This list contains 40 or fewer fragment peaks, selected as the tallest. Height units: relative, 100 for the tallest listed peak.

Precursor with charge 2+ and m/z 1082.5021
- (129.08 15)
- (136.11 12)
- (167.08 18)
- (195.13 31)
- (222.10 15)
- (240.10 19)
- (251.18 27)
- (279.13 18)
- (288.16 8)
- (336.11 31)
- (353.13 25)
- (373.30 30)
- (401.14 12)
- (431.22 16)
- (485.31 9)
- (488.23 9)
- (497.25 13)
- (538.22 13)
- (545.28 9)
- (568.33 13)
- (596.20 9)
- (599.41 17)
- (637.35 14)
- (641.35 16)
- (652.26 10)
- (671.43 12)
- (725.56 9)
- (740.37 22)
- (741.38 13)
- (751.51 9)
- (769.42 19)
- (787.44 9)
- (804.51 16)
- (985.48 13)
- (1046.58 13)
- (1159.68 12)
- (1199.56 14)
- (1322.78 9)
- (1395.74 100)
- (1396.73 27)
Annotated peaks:
373.30 y3
488.23 y4
804.51 y7
1046.58 y9
1159.68 y10
1322.78 y11
279.13 b2
336.11 b3
129.08 y1-H2O
599.41 y5-NH3
787.44 y7-NH3
431.22 b4-H2O
251.18 a2
136.11 Y immonium
Likeliest peptide: DYGLDDYYLELSTKDPEK
Probability correct: 0.90
Other contenders: none in contention
PTMs: none | Formula: C97H142N20O36 | Calculated monoisotopic mass: 2162.9896 Da | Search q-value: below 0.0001 | Protein match: Threonine--tRNA ligase (thrS, A0QWG2) | Position in protein: 442-459 | Taxon: Mycolicibacterium smegmatis | Neutral mass: 2162.990 Da

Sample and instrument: Sample source (organism): Mycolicibacterium smegmatis. Proteins were proteolysed with trypsin. Instrument for these spectra: Orbitrap Fusion. Low-resolution MS/MS; allow 0.5 m/z on fragment masses.